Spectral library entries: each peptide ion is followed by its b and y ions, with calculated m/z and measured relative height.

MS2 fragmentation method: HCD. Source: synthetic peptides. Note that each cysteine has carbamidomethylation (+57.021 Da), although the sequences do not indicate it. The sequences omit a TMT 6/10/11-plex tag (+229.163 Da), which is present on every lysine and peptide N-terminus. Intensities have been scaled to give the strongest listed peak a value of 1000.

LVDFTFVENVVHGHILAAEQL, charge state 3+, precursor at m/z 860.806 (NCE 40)
-----
• 132.102 170 y1
• 260.160 80 y2
• 343.254 390 b1
• 442.323 210 b2
• 557.350 1000 b3
• 704.418 460 b4
• 805.466 840 b5
• 815.446 170 b12++
• 843.956 350 b13++
• 912.486 230 b14++
• 951.526 70 y9
• 952.534 790 b6
• 969.028 70 b15++
• 1025.570 50 b16++
• 1051.603 330 b7
• 1180.645 280 b8
• 1294.688 290 b9
• 1393.756 250 b10
• 1492.825 210 b11
-----

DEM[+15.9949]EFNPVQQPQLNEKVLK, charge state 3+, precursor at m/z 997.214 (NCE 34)
-----
• 345.197 770 b1
• 376.276 1000 y1
• 473.347 260 y4++
• 474.240 620 b2
• 489.360 520 y2
• 537.868 80 y5++
• 588.428 270 y3
• 594.889 120 y6++
• 621.275 130 b3
• 651.431 100 y7++
• 715.461 40 y8++
• 750.318 350 b4
• 763.987 570 y9++
• 828.016 40 y10++
• 892.046 40 y11++
• 897.386 140 b5
• 941.580 50 y12++
• 945.686 120 y4
• 990.106 90 y13++
• 1011.429 460 b6
• 1074.729 70 y5
• 1108.482 20 b7
• 1188.772 120 y6
• 1207.550 60 b8
• 1301.856 60 y7
• 1335.609 30 b9
• 1429.914 30 y8
• 1526.967 230 y9
• 1655.026 20 y10
-----

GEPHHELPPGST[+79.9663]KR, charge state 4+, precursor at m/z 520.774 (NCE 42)
-----
• 175.119 380 y1
• 266.692 220 y2++
• 287.192 170 b1
• 325.677 40 b4++
• 394.206 200 b5++
• 416.234 1000 b2
• 458.727 420 b6++
• 513.287 340 b3
• 515.269 230 b7++
• 650.346 1000 b4
-----

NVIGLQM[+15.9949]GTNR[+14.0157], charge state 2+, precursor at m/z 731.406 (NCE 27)
-----
• 189.135 450 y1
• 303.178 70 y2
• 344.213 670 b1
• 443.282 1000 b2
• 461.247 140 y4
• 556.366 850 b3
• 613.387 200 b4
• 726.471 420 b5
• 736.341 120 y6
• 854.530 200 b6
• 906.446 330 y8
• 1001.565 70 b7
• 1019.530 320 y9
• 1118.599 100 y10
• 1273.677 100 b10
-----

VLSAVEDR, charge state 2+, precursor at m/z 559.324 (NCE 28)
-----
• 175.119 1000 y1
• 290.146 970 y2
• 329.239 350 b1
• 419.188 10 y3
• 442.323 140 b2
• 518.257 30 y4
• 529.355 100 b3
• 589.294 30 y5
• 600.392 250 b4
• 676.326 110 y6
• 699.460 210 b5
• 789.410 200 y7
• 828.503 480 b6
• 943.530 360 b7
-----

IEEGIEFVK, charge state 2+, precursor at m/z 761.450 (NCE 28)
-----
• 343.254 750 b1
• 376.276 1000 y1
• 472.297 530 b2
• 475.344 280 y2
• 601.339 580 b3
• 622.413 470 y3
• 658.361 230 b4
• 751.455 460 y4
• 771.445 420 b5
• 864.539 100 y5
• 900.488 430 b6
• 921.561 470 y6
• 1047.556 170 b7
• 1050.603 220 y7
• 1146.624 320 b8
• 1179.646 330 y8
-----

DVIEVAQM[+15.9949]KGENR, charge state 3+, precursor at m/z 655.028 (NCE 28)
-----
• 175.119 337 y1
• 289.162 604 y2
• 345.197 570 b1
• 416.746 116 y5++
• 418.204 23 y3
• 444.266 500 b2
• 475.226 128 y4
• 557.350 419 b3
• 589.811 12 y8++
• 639.345 47 y9++
• 686.392 1000 b4
• 703.867 12 y10++
• 744.928 35 b9++
• 760.409 47 y11++
• 773.439 23 b10++
• 785.461 430 b5
• 809.943 58 y12++
• 832.484 47 y5
• 837.960 81 b11++
• 856.498 326 b6
• 894.982 93 b12++
• 984.556 105 b7
• 1178.615 12 y8
-----

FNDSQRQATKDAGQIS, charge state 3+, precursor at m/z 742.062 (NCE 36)
-----
• 219.134 73 y2
• 377.239 98 b1
• 475.251 49 y5
• 489.254 220 b6++
• 491.282 98 b2
• 553.283 49 b7++
• 588.802 24 b8++
• 606.308 1000 b3
• 693.341 122 b4
• 702.394 73 y11++
• 766.423 73 y12++
• 809.939 854 y13++
• 821.399 98 b5
• 867.453 122 y14++
• 875.468 98 b11++
• 910.986 49 b12++
• 924.474 146 y15++
• 939.497 73 b13++
• 947.536 49 y7
• 1003.526 146 b14++
• 1119.621 49 y9
-----

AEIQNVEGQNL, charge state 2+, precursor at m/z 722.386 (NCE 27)
-----
• 132.102 20 y1
• 246.145 470 y2
• 301.207 20 b1
• 374.203 60 y3
• 430.250 80 b2
• 431.225 90 y4
• 543.334 200 b3
• 560.267 100 y5
• 659.336 30 y6
• 671.393 330 b4
• 773.379 10 y7
• 785.435 520 b5
• 884.504 1000 b6
• 1013.547 800 b7
• 1070.568 230 b8
• 1198.627 350 b9
• 1312.669 10 b10
-----

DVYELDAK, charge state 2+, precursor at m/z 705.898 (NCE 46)
-----
• 345.197 1000 b1
• 376.276 130 y1
• 444.266 340 b2
• 447.313 280 y2
• 562.340 70 y3
• 607.329 250 b3
• 675.424 40 y4
• 736.371 230 b4
• 804.466 20 y5
• 849.456 30 b5
• 964.482 100 b6
-----

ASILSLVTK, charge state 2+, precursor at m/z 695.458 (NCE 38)
-----
• 301.207 720 b1
• 376.276 700 y1
• 388.239 980 b2
• 477.323 1000 y2
• 501.323 970 b3
• 576.392 600 y3
• 614.407 710 b4
• 689.476 340 y4
• 701.440 670 b5
• 776.508 670 y5
• 814.524 400 b6
• 889.592 410 y6
• 913.592 370 b7
• 1002.676 100 y7
• 1014.640 120 b8
• 1089.708 200 y8
-----